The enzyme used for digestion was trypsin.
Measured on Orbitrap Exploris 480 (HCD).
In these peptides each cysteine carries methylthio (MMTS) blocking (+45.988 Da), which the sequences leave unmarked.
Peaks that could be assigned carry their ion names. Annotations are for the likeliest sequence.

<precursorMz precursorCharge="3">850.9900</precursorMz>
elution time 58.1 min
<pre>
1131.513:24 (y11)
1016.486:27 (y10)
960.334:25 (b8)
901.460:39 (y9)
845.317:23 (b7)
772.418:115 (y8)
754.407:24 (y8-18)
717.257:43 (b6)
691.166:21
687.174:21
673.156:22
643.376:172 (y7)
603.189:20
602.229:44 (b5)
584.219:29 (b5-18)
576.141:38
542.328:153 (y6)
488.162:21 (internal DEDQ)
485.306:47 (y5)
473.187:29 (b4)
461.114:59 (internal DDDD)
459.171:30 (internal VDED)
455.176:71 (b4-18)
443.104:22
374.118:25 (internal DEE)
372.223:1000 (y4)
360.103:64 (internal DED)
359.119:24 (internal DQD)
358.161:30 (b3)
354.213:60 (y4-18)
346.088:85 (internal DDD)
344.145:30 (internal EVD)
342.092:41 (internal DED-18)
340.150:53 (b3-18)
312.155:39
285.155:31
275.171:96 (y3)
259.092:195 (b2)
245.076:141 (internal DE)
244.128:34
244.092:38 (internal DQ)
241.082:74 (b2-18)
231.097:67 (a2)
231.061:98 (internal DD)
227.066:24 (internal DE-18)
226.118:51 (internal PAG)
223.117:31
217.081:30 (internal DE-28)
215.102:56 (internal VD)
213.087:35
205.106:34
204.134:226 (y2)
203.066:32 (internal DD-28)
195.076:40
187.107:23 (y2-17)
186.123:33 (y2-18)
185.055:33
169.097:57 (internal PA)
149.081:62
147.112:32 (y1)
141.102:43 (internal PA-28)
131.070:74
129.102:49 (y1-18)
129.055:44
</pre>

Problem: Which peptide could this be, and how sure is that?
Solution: EEVDEDQDDDDDDDEETGLPAGK
Confidence: firm, 99%

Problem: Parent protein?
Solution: DEAD-box RNA helicase (Mp_4g21330, A0AAF6BC97), residues 683 to 705 (not unique: other genes encoding it, 1).